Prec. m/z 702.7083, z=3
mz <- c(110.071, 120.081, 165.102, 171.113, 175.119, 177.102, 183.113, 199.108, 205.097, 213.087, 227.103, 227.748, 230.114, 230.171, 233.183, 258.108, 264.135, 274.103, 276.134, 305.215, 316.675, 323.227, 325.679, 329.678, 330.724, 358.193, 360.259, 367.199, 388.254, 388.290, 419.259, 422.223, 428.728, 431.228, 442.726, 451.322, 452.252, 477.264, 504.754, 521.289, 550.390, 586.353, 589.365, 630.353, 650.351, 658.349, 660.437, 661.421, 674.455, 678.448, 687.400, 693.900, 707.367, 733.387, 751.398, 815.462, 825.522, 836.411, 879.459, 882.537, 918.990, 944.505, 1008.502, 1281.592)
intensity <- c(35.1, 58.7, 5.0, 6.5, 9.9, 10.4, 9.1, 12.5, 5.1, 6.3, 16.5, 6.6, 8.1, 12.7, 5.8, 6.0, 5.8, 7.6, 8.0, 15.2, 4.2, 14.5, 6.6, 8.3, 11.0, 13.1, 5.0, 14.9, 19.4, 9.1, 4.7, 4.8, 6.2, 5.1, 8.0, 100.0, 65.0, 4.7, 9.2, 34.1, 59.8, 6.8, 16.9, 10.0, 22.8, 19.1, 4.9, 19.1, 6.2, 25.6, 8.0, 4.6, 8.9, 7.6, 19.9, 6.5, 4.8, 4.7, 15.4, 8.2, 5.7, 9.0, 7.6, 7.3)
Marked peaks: imm(F) (120.081), int(PT-CO) (171.113), int(GF-CO) (177.102), int(PT) (199.108), int(GF) (205.097), int(TQ) (230.114), int(QE) (258.108), int(TDG) (274.103), int(FQ) (276.134), cleaved tag (305.215), y1+ (451.322), b1+ (452.252), y2+ (550.390), b3-CH4SO+ (586.353), b3+ (650.351), y3-H2O+ (660.437), y3-NH3+ (661.421), y3+ (678.448), b4-CH4SO+ (687.400), b4-H2O+ (733.387), b4+ (751.398), b5-CH4SO+ (815.462), y4+ (825.522), b5+ (879.459), y5+ (882.537), b6-CH4SO+ (944.505), b6+ (1008.502), b9+ (1281.592)
Peptide: (+304.21)-M(+15.99)PTTQETDGFQVK(+304.21) 99%
Formula: C79[13C]14H150N18[15N]4O30S | Theoretical neutral mass: 2105.0960 Da | Bond coverage: 10 of 12 | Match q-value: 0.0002 | Source protein: SWI/SNF-related matrix-associated actin-dependent regulator of chromatin subfamily D member 2 (SMARCD2, Q92925) | Position in protein: 277-289 | Protein's organism: Homo sapiens | Observed mass: 2105.103 Da

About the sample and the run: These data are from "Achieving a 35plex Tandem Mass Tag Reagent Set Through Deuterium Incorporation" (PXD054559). The sample was taken from Homo sapiens. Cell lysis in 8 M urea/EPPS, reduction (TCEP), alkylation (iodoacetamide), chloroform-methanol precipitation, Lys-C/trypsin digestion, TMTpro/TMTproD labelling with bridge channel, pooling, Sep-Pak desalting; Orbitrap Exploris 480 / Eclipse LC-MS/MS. Conditions of this sample: material: cells. Proteins were proteolysed with trypsin. Fragment ions were generated by HCD.